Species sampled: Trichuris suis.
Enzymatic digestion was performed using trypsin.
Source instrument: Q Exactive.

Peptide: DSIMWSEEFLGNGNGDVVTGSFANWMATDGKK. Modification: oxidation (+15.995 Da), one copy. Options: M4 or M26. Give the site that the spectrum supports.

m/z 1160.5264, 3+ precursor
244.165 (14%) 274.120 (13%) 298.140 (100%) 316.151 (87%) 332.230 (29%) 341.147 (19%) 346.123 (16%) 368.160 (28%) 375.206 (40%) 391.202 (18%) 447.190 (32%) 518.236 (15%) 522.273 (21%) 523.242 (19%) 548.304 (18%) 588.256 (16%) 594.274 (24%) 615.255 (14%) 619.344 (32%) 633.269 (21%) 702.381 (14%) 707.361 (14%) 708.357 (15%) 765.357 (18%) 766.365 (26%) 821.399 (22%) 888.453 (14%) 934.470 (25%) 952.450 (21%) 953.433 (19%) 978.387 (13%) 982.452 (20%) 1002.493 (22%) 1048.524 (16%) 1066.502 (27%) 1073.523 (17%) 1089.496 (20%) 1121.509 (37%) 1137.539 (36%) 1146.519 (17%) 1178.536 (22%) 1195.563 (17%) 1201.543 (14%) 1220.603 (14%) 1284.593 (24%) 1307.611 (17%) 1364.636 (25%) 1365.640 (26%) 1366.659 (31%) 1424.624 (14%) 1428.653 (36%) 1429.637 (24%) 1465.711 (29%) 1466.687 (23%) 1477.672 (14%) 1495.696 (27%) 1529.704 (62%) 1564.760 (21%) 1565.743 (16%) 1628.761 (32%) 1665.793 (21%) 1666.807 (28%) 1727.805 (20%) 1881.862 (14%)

Judged by y22²⁺ at 1121.509, y10 at 1137.539 and y14 at 1529.704, the fit is to M26 and not to M4. It is on M26, making the peptide DSIMWSEEFLGNGNGDVVTGSFANWM(ox)ATDGKK.

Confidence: secure, 99%
What each peak is: 332.230 y3; 548.304 y5; 619.344 y6; 766.365 y7; 952.450 y8; 1066.502 y9; 1137.539 y10; 1284.593 y11; 1428.653 y13; 1529.704 y14; 765.357 y14²⁺; 1628.761 y15; 1121.509 y22²⁺; 316.151 b3; 447.190 b4; 633.269 b5; 978.387 b8; 702.381 y7-CH4SO; 888.453 y8-CH4SO; 1002.493 y9-CH4SO; 1220.603 y11-CH4SO; 1465.711 y14-CH4SO; 1881.862 y18-H2O; 1307.611 y25-NH3²⁺; 298.140 b3-H2O; 615.255 b5-H2O; 274.120 WS internal; 346.123 SEE internal
Probably co-isolated: GYFASQGIEGNFNLNLANMMK/2 at m/z 1160.05, with 368.160 b3; 594.274 y5; 707.361 y6; 821.399 y7; 953.433 b9; 1048.524 y9; 1366.659 y12; 1495.696 y13